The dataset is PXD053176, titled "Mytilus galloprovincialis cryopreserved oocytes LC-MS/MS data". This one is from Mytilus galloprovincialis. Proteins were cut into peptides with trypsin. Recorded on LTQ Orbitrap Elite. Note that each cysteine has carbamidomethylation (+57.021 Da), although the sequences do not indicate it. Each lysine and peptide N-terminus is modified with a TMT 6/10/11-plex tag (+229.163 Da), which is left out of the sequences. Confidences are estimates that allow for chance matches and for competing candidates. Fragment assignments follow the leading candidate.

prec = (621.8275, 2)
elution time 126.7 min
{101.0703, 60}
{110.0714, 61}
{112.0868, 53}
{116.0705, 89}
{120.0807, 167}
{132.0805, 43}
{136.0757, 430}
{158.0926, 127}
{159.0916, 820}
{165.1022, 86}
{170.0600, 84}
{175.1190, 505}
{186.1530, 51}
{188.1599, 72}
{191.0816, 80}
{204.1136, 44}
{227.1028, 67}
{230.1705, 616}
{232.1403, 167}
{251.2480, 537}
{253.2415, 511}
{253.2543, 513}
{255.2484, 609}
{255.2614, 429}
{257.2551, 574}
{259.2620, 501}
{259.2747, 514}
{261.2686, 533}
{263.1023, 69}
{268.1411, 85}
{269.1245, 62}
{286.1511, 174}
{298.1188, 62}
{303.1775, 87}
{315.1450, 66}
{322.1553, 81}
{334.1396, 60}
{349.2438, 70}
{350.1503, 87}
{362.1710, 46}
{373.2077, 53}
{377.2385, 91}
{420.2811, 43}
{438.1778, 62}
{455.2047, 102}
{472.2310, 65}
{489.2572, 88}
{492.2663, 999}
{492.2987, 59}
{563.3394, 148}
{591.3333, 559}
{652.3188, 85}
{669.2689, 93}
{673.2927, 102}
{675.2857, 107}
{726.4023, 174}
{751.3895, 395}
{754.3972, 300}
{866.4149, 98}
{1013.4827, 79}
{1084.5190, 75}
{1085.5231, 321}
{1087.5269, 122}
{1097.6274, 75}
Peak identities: y1 = 175.1190, y2 = 303.1775, y3 = 489.2572, y4 = 652.3188, y5 = 751.3895, y6 = 866.4149, b1 = 377.2385, b2 = 492.2663, b3 = 591.3333, b4 = 754.3972, y1-NH3 = 158.0926, y2-NH3 = 286.1511, y3-NH3 = 472.2310, a1 = 349.2438, a3 = 563.3394, a4 = 726.4023, immonium Q = 101.0703, immonium R-NH3 = 112.0868, immonium F = 120.0807, immonium Y = 136.0757, immonium W = 159.0916, intact tag = 230.1705
Leading candidate: FDVYWQR (confident)
Mods: only the fixed ones
Formula: C57[13C]4H84N13[15N]O14
Monoisotopic mass: 1241.6396 Da
Mass error: +0.7 ppm
Explained intensity: 45%
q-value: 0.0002
Stretches of unproven order: none